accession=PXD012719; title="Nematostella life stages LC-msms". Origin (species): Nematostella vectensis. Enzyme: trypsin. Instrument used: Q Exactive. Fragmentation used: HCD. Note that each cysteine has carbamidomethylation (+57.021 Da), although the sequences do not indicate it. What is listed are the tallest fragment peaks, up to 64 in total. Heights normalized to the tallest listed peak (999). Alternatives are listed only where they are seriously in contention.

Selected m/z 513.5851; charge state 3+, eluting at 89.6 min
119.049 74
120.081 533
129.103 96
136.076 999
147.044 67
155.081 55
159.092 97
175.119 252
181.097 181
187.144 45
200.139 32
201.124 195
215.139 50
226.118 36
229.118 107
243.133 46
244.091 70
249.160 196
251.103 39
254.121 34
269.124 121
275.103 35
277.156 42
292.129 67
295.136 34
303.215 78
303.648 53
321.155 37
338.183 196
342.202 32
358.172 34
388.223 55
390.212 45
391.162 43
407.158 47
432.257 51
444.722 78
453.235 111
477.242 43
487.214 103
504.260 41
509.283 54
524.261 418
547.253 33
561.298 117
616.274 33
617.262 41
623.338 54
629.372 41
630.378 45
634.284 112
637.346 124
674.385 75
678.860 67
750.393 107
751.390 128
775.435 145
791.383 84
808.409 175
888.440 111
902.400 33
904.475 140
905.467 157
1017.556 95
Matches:
- DKNEFPGNLWYR 0.99
Theoretical neutral mass: 1537.7314 Da | Precursor error: +1.4 ppm | Intensity explained: 61% | Cleavages seen: 9 of 11 | Observed mass: 1537.733 Da | Peptide ends: one end was not made by the enzyme
Ion assignments:
Imm-F 120.081
Imm-Y 136.076
internal-PG 155.081
Imm-W 159.092
y1 175.119
b2-H2O 226.118
internal-NE 244.091
y3-NH3++ 254.121
internal-PGN 269.124
y2-NH3 321.155
y2 338.183
b3 358.172
internal-NEF 391.162
y7-NH3++ 444.722
y7++ 453.235
b4 487.214
y3 524.261
b5-H2O 616.274
b5-NH3 617.262
b5 634.284
y4 637.346
y5 751.390
y6-NH3 791.383
y6 808.409
y7-NH3 888.440
b8 902.400
y7 905.467